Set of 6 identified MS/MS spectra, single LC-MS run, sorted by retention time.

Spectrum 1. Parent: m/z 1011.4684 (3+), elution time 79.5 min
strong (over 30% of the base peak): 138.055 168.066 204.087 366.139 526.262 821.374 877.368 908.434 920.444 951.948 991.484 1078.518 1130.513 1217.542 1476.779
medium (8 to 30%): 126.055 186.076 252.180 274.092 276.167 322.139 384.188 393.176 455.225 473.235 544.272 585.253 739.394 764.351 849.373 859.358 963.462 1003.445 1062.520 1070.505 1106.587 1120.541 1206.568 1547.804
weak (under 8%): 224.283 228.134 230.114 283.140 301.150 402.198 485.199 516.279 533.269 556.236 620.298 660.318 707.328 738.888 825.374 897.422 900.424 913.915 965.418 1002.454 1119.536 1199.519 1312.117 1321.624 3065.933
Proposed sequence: YSAAPDSGGAPGVSPGQQQASGAAVGGSSAGETR
Chance of being right: 0.90
Also possible: nothing close
Molecular formula: C123H194N40O50; Order taken from the database: Y1-A3, P5-A10, P11-V13, P15-A20, A30-E32, T33-R34
Peak labels: y9+ (821.374), b10+ (877.368), y20++ (908.434), y21++ (951.948), y24++ (1078.518), b14+ (1217.542), y10+ (920.444), y11+ (991.484), b13+ (1130.513), y8+ (764.351), y14+ (1206.568), y2+ (276.167), b4+ (393.176), y13+ isotope (1120.541), y12+ (1062.520), b10-H2O+ (859.358), b3+ (322.139), a10+ (849.373), int(PGQ) (283.140), y13+ (1119.536), y6+ (620.298), int(SAA) (230.114), b14-H2O+ (1199.519), y5+ (533.269), int(VGGS) (301.150), int(AVG) (228.134), y7+ (707.328), int(PDSGGA) (485.199)

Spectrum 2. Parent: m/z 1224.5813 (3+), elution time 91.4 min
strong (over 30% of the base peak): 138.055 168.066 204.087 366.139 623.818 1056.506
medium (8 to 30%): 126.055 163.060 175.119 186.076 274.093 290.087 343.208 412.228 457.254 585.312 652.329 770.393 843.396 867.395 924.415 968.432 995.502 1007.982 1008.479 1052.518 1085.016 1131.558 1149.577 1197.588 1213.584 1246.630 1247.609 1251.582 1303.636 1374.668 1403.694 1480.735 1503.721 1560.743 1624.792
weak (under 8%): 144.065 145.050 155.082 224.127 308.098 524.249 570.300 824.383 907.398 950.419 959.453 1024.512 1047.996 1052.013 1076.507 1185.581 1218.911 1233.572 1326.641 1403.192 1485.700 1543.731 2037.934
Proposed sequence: GPPGSQSQQGPPQGSLGPPPQGGM(+15.99)QGPPGPQGQQNPAR
Chance of being right: 0.99
Also possible: nothing close
Molecular formula: C153H239N51O53S; Order taken from the database: G1-P2, P3-Q6, S7-Q9, P11-Q13, G14-L16, P20-Q25, P30-Q31, G32-Q33, P36-A37
Peak labels: y21++ (1056.506), y12++ (623.818), y22++ (1085.016), y10+ (1052.518), b17+ (1560.743), y3+ (343.208), b9+ (867.395), b16+ (1503.721), b10+ (924.415), y20++ isotope (1008.479), y12+ (1246.630), y28++ (1374.668), y13++ (652.329), y1+ (175.119), y4+ (457.254), y25++ (1213.584), y5+ (585.312), y7+ (770.393), y20++ (1007.982), y9+ (995.502), y11+ (1149.577), y21-CH4SO++ (1024.512), b10-NH3+ (907.398), precursor-NH3+++ (1218.911), b16-H2O+ (1485.700), y19++ (959.453), y22-NH3++ (1076.507), b6+ (524.249), y21-NH3++ (1047.996), b2+ (155.082)

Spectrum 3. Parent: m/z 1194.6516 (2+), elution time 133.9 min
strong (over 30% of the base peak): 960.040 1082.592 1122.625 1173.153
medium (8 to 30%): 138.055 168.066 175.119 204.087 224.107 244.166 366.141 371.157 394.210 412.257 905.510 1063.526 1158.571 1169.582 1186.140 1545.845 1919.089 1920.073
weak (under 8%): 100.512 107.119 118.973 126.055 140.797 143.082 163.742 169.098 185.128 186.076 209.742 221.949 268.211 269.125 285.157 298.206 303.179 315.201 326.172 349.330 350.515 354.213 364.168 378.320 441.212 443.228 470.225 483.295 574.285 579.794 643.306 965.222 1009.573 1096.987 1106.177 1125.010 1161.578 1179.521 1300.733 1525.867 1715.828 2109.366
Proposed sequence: (+43.01)-TPEVPPAQPKPGVAAPPEVAPAPK
Chance of being right: 0.90
Also possible: nothing close
Molecular formula: C109H174N28O32; Order taken from the database: P2-E3, P5-Q8, P9-K10, P11-A15, P16-V19, P23-K24
Peak labels: y20++ (960.040), y23++ (1122.625), precursor-NH3++ (1186.140), y4+ (412.257), y2+ (244.166), int(PPAQ) (394.210), b3+ (371.157), y20+ (1919.089), b2-H2O+ (224.107), y9+ (905.510), int(PEV) (326.172), y21++ (1009.573), y14+ (1300.733), y16+ (1525.867), y5+ (483.295), b4+ (470.225), int(QPK) (354.213), y3+ (315.201)

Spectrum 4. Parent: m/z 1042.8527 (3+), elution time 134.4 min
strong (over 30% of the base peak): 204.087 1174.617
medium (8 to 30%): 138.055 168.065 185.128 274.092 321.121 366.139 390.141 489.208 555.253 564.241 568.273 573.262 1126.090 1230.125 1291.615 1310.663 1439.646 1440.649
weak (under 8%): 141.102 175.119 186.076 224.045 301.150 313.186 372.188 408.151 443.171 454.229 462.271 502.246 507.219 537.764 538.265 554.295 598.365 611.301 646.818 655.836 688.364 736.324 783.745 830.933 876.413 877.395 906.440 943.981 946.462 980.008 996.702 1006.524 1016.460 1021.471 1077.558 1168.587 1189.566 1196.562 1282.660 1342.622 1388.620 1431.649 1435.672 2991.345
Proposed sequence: (+43.01)-YGGSVGSQPPPVAPEPGPVPSSPSQEPPTKR
Chance of being right: 0.90
Also possible: nothing close
Molecular formula: C137H212N38O46; Order taken from the database: Y1-G3, S7-Q8, P11-A13, P14-E15, P16-V19, P20-E26, P27-K30
Peak labels: y23++ (1174.617), y22++ (1126.090), b5-H2O+ (489.208), b4-H2O+ (390.141), y12+ (1310.663), b6+ (564.241), y24-NH3++ (1230.125), b3+ (321.121), b4+ (408.151), y16++ (830.933), y12++ (655.836), y18++ (943.981), y5+ (598.365), y21++ (1077.558), b5+ (507.219), int(GGSV) (301.150), int(VGSQ) (372.188), y1+ (175.119), int(PPPVA) (462.271)

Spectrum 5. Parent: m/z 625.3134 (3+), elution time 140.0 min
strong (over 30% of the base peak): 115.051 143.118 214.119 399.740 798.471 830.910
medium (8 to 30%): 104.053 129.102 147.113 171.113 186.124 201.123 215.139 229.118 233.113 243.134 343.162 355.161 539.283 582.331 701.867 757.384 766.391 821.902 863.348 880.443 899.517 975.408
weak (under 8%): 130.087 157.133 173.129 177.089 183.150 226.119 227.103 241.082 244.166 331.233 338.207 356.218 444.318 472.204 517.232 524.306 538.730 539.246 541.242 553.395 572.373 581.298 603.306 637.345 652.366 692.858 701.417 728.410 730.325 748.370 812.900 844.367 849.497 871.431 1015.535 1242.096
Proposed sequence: (+43.01)-AVEEEDKMTPEQLAIK
Chance of being right: 0.99
Also possible: nothing close
Molecular formula: C79H132N20O30S; Order taken from the database: D6-K7, A14-I15
Peak labels: y7+ (798.471), y14++ (830.910), b2+ (214.119), y7++ (399.740), b1+ (115.051), y14-H2O++ (821.902), y13++ (766.391), y13-H2O++ (757.384), b8+ (975.408), y8+ (899.517), y15++ (880.443), Imm-M (104.053), y1-H2O+ (129.102), int(PEQ) (355.161), int(VE) (229.118), int(VE-CO) (201.123), b3+ (343.162), int(PEQLA) (539.283), a2+ (186.124), y1+ (147.113), y12++ (701.867), int(PE) (227.103), y4+ (444.318), y3+ (331.233), int(PEQLAI) (652.366), y15-H2O++ (871.431), y12-H2O++ (692.858), b4+ (472.204), y11++ (637.345), b9++ (538.730), y1-NH3+ (130.087), y6+ (701.417), b7+ (844.367), y5+ (572.373)

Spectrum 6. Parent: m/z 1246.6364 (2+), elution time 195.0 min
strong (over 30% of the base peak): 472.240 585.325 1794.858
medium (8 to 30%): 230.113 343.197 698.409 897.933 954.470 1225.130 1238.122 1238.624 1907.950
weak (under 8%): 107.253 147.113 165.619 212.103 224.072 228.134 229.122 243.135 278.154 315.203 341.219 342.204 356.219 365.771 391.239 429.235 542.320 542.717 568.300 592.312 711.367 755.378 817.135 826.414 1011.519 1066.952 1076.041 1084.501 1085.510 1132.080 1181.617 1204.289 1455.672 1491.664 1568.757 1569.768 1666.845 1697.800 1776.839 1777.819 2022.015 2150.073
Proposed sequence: (+43.01)-SVLELIPELNEKEEAYNSLMK
Chance of being right: 0.99
Also possible: nothing close
Molecular formula: C109H178N26O38S; Order taken from the database: N10-K12, N17-S18
Peak labels: y15+ (1794.858), b4+ (472.240), b5+ (585.325), y15++ (897.933), b3+ (343.197), precursor-NH3++ isotope (1238.624), b6+ (698.409), precursor-NH3++ (1238.122), b2+ (230.113), y16++ (954.470), y16+ (1907.950), int(LEL) (356.219), b2-H2O+ (212.103), int(LE) (243.135), y2+ (278.154), y19++ (1132.080), y12+ (1455.672), y7+ (826.414), y18+ (2150.073), y14+ (1697.800), y20++ (1181.617), a3+ (315.203), y9+ isotope (1085.510), y5+ (592.312), y9+ (1084.501), y6+ (755.378), int(LN) (228.134), y1+ (147.113), y13+ isotope (1569.768), b14+ (1666.845), y15-H2O+ (1776.839), int(PELNEK) (711.367), y3+ (391.239), y15-NH3+ (1777.819), int(VLE) (342.204), y13+ (1568.757)

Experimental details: Species of origin: Homo sapiens. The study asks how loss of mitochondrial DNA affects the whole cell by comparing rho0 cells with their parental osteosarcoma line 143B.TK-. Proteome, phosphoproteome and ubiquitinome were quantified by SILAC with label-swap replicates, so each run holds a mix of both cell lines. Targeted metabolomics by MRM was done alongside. Sample conditions: material: cells; strain: 143B.TK- and its rho0 derivative (mixed); method: SILAC labelling, Q Exactive; silac mix: rho0 cells versus parental 143B.TK- cells. The digestion used trypsin. Precursors were fragmented using HCD.